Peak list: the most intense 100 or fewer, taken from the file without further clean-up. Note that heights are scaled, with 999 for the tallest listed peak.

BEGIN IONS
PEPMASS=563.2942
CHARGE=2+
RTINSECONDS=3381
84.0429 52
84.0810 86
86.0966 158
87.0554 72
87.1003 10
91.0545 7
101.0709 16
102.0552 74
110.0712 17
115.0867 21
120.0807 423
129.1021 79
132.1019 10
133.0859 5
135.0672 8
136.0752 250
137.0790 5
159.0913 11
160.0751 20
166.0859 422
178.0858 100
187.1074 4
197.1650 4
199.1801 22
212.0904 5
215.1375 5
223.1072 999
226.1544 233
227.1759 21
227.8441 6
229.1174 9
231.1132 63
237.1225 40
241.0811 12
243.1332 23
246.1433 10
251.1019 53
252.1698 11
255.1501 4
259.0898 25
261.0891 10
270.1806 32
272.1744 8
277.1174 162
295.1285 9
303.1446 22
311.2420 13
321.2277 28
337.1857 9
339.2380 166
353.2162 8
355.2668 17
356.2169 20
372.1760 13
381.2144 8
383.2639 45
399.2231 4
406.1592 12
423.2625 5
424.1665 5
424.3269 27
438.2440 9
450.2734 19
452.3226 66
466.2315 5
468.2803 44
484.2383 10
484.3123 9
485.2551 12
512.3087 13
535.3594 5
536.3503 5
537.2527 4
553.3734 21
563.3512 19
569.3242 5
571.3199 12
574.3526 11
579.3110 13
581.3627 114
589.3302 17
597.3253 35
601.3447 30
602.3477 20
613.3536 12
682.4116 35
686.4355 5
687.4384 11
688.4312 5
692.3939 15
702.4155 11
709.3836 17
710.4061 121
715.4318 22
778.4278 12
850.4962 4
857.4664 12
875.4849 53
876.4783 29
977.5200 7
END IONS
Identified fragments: {"166.0859": "y1 +F", "295.1285": "y2 +E", "424.1665": "y3 +E", "537.2527": "y4 +I", "778.4278": "y6 +KI", "875.4849": "y7 +P", "438.2440": "y7++", "251.1019": "b2 +SY", "589.3302": "b5 +PKI", "702.4155": "b6 +I", "277.1174": "y2-H2O", "406.1592": "y3-H2O", "857.4664": "y7-H2O", "571.3199": "b5-H2O", "223.1072": "a2", "199.1801": "int(II-CO)", "215.1375": "int(IE-CO)", "226.1544": "int(PK)", "227.1759": "int(II)", "241.0811": "int(EE-H2O)", "243.1332": "int(IE)", "259.0898": "int(EE)", "339.2380": "int(PKI)", "355.2668": "int(KII)", "356.2169": "int(IIE)", "372.1760": "int(IEE)", "452.3226": "int(PKII)", "484.3123": "int(KIIE)", "485.2551": "int(IIEE)", "581.3627": "int(PKIIE)", "710.4061": "int(PKIIEE)", "84.0429": "imm(E-H2O)", "84.0810": "imm(K-NH3)", "86.0966": "imm(L/I)", "102.0552": "imm(E)", "120.0807": "imm(F)", "136.0752": "imm(Y)", "87.1003": "imm(L/I) M+1", "137.0790": "imm(Y) M+1"}
Proposed sequence: SYPKIIEEF - 99%
Modifications: none
Theoretical neutral mass: 1124.5754 Da
Precursor error: -1.4 ppm
Explained intensity: 76%
Bond coverage: 6 of 8
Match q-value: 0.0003
Protein: Fanconi anemia group D2 protein (FANCD2, Q9BXW9)
Location: 88-96
Organism: Homo sapiens
Precursor neutral mass: 1124.574 Da

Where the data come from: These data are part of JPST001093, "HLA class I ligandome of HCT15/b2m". Origin (species): Homo sapiens. HLA class I complexes immunoprecipitated from cells with W6/32 antibody; bound peptides eluted and analysed by LC-MS/MS on a Q Exactive. The samples were not digested with a protease. Instrument for these spectra: Q Exactive.